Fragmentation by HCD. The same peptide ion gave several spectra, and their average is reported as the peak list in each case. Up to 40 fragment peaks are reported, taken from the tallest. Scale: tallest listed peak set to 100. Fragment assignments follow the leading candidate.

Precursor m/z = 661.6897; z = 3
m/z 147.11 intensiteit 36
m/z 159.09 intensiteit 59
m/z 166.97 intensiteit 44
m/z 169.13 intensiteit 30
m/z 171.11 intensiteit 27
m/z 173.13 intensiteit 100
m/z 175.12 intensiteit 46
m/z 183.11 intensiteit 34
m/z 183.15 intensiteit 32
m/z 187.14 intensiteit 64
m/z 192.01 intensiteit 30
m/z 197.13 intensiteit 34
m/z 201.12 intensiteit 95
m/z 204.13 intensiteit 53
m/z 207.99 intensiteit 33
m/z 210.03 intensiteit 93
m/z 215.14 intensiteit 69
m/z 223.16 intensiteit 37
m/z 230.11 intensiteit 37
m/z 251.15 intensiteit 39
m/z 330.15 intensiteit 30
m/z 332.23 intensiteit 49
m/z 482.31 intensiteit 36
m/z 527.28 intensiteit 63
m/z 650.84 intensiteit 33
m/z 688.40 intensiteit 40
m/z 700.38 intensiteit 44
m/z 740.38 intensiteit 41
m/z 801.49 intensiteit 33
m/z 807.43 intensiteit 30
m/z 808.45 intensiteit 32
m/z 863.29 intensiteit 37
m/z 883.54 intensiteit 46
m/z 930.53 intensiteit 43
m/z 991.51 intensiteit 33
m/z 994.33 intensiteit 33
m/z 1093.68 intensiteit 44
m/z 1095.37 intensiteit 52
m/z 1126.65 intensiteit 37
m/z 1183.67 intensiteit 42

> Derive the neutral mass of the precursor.
From (m/z − 1.00728) × 3 we get 1982.047 Da.

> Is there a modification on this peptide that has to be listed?
The answer is no.

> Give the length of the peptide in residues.
It contains 18 residues.

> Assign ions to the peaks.
y1 147.11, y2 204.13, y3 332.23, y6 688.40, y7 801.49, y8 930.53, y10 1126.65, y11 1183.67, b2 201.12, b2-H2O 183.11, a2 173.13, Imm-W 159.09

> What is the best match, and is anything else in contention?
1. VTIEGWNGPVEIDQIKGK: high, 99%

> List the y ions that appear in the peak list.
y1, y2, y3, y6, y7, y8, y10 and y11.

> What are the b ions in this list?
b2.